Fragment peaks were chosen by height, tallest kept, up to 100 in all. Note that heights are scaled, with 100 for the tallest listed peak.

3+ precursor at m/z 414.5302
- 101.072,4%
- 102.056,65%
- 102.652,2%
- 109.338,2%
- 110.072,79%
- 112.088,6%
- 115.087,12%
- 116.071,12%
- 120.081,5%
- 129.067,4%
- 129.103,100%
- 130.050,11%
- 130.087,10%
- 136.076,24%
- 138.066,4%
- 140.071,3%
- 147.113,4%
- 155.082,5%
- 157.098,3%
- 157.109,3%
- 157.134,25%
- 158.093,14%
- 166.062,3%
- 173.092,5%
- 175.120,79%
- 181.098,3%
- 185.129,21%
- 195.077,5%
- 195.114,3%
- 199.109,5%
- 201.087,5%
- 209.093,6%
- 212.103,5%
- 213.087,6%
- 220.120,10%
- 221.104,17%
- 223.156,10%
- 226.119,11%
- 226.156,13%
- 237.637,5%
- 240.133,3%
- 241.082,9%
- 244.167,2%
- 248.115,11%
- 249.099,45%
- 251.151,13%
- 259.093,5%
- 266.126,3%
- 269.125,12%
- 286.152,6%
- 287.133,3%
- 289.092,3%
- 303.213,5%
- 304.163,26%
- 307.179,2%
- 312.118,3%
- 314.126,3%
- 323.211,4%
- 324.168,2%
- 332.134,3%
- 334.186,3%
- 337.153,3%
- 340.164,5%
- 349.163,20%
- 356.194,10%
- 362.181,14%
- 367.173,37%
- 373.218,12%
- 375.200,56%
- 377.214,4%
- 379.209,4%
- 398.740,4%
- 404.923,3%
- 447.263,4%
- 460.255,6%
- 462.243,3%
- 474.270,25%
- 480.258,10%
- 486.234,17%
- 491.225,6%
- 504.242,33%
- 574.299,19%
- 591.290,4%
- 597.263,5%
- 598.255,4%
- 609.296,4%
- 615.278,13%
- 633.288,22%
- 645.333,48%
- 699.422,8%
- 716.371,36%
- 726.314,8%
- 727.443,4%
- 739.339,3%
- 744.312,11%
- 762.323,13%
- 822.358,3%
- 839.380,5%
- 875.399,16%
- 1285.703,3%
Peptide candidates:
1. TQHIEEEAER - 99%
Precursor mass error: +0.3 ppm | Intensity explained: 44% | Cleavages seen: 7 of 9 | Source protein: Fatty acid synthase subunit alpha (cel-1, V5IMT9) | Location: 1462-1471
Fragment annotation: 175.120 -> y1, 304.163 -> y2, 375.200 -> y3, 504.242 -> y4, 633.288 -> y5, 762.323 -> y6, 875.399 -> y7, 367.173 -> b3, 480.258 -> b4, 609.296 -> b5, 157.109 -> y1-H2O, 158.093 -> y1-NH3, 286.152 -> y2-H2O, 287.133 -> y2-NH3, 486.234 -> y4-H2O, 615.278 -> y5-H2O, 744.312 -> y6-H2O, 212.103 -> b2-H2O, 213.087 -> b2-NH3, 349.163 -> b3-H2O, 462.243 -> b4-H2O, 591.290 -> b5-H2O, 379.209 -> QHI internal, 101.072 -> immonium Q, 102.056 -> immonium E, 110.072 -> immonium H, 112.088 -> immonium R-NH3

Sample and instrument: Source organism: Neurospora crassa. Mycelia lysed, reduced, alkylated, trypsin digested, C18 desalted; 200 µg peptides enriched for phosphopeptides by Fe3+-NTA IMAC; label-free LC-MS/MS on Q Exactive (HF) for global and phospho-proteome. Sample conditions: strain: FGSC 2489; genotype: wild type; medium: Vogel's salts, pre-grown on 2% sucrose; treatment: D-xylose; dose: 2 mM; time: 2 minute. Digest: trypsin.